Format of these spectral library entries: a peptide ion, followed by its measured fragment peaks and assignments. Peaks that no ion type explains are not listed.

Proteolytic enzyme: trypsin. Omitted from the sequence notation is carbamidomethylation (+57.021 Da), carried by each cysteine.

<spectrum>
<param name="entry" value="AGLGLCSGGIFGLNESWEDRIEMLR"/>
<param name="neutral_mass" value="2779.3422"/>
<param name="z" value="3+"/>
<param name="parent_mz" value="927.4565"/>
<mzs>86.099 143.117 171.111 175.117 271.172 299.167 362.114 384.262 412.250 548.280 661.378 755.357 773.374 800.443 817.474 874.433 947.946 1033.019 1033.498 1105.028 1176.551 1185.604 1334.625 2122.079 2369.139 2539.211</mzs>
<intensities>24.1 11.5 12.7 12.6 11.1 36.7 12.6 28.4 9.5 9.5 12.6 11.5 11.5 19.0 14.2 23.7 12.3 32.5 15.8 15.8 13.2 15.8 14.2 55.9 100.0 31.6</intensities>
<label>"immonium L/I" "int(GL-CO)" "int(GL)" "y1" "y2-NH3" "b4" "int(CSGG)" "a5" "b5" "y4" "y5" "b9-H2O" "b9" "y6-NH3" "y6" "y14++" "y15++" "y17++" "b11" "y19++" "y20-NH3++" "b13-H2O" "y10" "y18" "y20" "y22"</label>
</spectrum>
P(correct): 0.99